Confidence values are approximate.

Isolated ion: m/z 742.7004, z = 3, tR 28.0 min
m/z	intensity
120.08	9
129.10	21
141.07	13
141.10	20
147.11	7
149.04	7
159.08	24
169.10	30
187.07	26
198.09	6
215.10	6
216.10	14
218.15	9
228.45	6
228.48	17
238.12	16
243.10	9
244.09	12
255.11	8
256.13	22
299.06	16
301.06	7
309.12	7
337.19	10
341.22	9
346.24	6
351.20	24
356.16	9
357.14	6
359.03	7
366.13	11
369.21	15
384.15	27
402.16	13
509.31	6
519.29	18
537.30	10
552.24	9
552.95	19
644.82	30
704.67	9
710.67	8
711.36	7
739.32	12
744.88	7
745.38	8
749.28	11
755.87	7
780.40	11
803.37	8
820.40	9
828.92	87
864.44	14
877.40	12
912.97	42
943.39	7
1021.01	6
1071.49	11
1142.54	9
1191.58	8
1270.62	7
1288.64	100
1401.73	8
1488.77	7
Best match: GEGGTPAPASLPGGSKEEEEKAK
Estimated confidence: very strong, 99%
Not ruled out: -
Elemental formula: C93H152N26O37; Mass error: -0.8 ppm; Backbone bonds with an ion: 13 of 22; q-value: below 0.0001; From protein: Zinc finger protein 385A (ZNF385A, Q96PM9); Position in protein: 176-198; Protein's organism: Homo sapiens; Precursor neutral mass: 2225.079 Da; Order not fixed by the main ion series: G1-E2, G4-T5, G13-E20
Assigned peaks: 1288.64 y12 | 828.92 y16^2+ | 912.97 y18^2+ | 644.82 y12^2+ | 169.10 int(PA) | 384.15 b5-H2O | 187.07 b2 | 159.08 a2 | 256.13 int(GTP) | 129.10 y1-H2O | 141.10 int(PA-CO) | 238.12 int(GTP-H2O) | 369.21 int(PASL) | 864.44 y17^2+ | 216.10 a3 | 402.16 b5 | 244.09 b3 | 780.40 y15^2+ | 337.19 int(PAPA) | 537.30 int(PAPASL) | 218.15 y2 | 820.40 y16-NH3^2+ | 552.24 b7-H2O | 803.37 b18-NH3^2+ | 1191.58 y11 | 1401.73 y13 | 745.38 y14^2+ isotope | 147.11 y1 | 1270.62 y12-H2O | 744.88 y14^2+ | 1488.77 y14 | 346.24 y3

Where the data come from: The material is from Homo sapiens. The protease here was trypsin. The measurements used Orbitrap Exploris 480 as the mass spectrometer and HCD for fragmentation.